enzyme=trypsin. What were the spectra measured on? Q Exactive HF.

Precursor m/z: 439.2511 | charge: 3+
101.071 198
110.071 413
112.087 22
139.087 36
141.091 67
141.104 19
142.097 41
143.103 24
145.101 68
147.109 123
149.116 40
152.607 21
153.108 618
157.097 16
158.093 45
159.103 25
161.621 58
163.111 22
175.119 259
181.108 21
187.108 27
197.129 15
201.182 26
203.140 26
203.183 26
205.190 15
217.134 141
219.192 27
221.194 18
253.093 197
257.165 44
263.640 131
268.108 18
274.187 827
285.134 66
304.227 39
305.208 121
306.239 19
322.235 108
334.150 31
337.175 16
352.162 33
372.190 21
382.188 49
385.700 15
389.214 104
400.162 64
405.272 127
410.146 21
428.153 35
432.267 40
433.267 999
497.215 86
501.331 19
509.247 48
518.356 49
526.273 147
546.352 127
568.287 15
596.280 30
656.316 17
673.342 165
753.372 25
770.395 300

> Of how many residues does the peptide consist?
Peptide length = 8 residues.

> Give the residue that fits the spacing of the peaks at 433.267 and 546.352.
It works out to 113.085, which fits leucine or isoleucine (L/I) (residue mass 113.084).

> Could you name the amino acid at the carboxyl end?
R, that is, arginine.

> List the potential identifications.
- [iTRAQ8plex]-QIPFHDVR (0.99)

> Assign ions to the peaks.
m/z 101.071: imm Q
m/z 110.071: imm H
m/z 112.087: imm R-NH3
m/z 158.093: y1-NH3
m/z 175.119: y1
m/z 253.093: int HD
m/z 263.640: y4++
m/z 274.187: y2
m/z 285.134: int FH
m/z 337.175: y5++
m/z 352.162: int HDV
m/z 372.190: y3-NH3
m/z 382.188: int PFH
m/z 385.700: y6++
m/z 389.214: y3
m/z 400.162: int FHD
m/z 405.272: a1
m/z 433.267: b1
m/z 497.215: int PFHD
m/z 509.247: y4-NH3
m/z 518.356: a2
m/z 526.273: y4
m/z 546.352: b2
m/z 596.280: int PFHDV
m/z 656.316: y5-NH3
m/z 673.342: y5
m/z 753.372: y6-NH3
m/z 770.395: y6

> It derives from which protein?
Fragile X messenger ribonucleoprotein 1 (FMR1, A0A452DKD5), residues 41 to 48 (shared; other genes: 6).

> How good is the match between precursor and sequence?
Compared with the calculated m/z (439.2523), the error amounts to -2.8 ppm.

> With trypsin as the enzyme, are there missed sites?
No.

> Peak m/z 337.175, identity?
m/z 337.175 represents y5++, namely the last 5 residues (FHDVR), charge 2+.